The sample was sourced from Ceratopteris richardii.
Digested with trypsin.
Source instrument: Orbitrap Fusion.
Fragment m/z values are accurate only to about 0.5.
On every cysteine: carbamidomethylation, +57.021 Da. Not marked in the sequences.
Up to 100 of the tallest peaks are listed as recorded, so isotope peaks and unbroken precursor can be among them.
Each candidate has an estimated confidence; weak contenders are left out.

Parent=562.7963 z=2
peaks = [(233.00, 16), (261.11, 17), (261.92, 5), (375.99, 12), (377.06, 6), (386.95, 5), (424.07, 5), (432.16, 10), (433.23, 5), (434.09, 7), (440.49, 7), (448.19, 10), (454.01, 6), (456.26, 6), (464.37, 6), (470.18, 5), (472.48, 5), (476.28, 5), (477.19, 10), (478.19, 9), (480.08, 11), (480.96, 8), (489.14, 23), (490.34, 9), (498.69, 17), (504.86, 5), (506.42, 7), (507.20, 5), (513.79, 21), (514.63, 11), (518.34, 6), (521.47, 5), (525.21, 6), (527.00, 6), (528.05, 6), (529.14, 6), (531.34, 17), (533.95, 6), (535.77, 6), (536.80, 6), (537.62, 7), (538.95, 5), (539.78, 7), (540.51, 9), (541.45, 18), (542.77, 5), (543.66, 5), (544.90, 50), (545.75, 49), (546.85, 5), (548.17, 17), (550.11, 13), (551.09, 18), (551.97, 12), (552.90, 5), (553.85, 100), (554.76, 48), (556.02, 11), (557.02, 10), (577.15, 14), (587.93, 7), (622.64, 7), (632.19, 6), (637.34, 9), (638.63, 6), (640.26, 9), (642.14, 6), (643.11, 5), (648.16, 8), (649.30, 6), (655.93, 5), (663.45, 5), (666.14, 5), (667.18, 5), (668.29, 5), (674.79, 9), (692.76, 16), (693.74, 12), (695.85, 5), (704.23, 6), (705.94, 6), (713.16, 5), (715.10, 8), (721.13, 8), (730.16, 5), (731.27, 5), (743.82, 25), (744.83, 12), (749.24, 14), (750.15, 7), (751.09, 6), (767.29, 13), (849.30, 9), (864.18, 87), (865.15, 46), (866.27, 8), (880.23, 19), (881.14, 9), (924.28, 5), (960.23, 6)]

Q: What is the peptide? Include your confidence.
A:
#1 LFDTAESTLK: 99%

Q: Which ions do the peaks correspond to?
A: 553.85 (p-H2O^2), 864.18 (y8), 548.17 (b5), 261.11 (b2), 233.00 (a2), 577.15 (y5), 749.24 (y7), 375.99 (b3), 477.19 (b4), 448.19 (y4), 648.16 (y6), 750.15 (y7 M+1), 960.23 (b9-H2O), 731.27 (y7-H2O)